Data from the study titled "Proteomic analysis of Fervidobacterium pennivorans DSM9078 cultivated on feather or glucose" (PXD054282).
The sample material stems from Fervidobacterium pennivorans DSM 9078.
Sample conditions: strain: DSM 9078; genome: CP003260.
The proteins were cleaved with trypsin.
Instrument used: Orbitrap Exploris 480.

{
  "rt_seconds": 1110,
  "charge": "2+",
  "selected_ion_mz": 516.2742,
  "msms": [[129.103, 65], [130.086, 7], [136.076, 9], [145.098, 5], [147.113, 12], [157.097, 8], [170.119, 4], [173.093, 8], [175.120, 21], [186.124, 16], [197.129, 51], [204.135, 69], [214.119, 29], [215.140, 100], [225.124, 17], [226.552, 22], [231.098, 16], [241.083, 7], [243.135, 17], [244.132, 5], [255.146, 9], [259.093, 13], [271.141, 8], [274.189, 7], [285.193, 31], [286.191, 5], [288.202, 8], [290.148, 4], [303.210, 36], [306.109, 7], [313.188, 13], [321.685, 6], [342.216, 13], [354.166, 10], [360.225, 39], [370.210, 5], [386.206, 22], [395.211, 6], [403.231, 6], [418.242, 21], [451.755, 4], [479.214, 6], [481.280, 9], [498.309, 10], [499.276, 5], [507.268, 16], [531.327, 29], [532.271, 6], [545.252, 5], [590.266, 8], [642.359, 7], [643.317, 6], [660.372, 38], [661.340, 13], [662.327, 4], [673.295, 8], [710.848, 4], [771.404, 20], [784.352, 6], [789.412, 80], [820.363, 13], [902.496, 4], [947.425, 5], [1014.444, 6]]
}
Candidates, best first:
  EIEEIDRK (confident, 99%)
Modifications: none; Error: +4.2 ppm; Share of listed intensity explained: 49%; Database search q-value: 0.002; Protein: PAS domain S-box (Ferpe_1899, H9UEK5); Position in protein: 58-65; Organism: Fervidobacterium pennivorans; Specificity: one end was not made by the enzyme; Residues the ladder does not order: D6-R7
Fragment ions: 129.103 y1-H2O, 130.086 y1-NH3, 147.113 y1, 215.140 a2, 225.124 b2-H2O, 231.098 internal EE-CO, 241.083 internal EE-H2O, 243.135 b2, 259.093 internal EE, 286.191 y2-NH3, 321.685 y5-H2O^2, 354.166 b3-H2O, 386.206 y6-H2O^2, 395.211 y6^2, 418.242 y3, 451.755 y7^2, 507.268 parent-H2O^2, 531.327 y4, 642.359 y5-H2O, 660.372 y5, 771.404 y6-H2O, 789.412 y6, 902.496 y7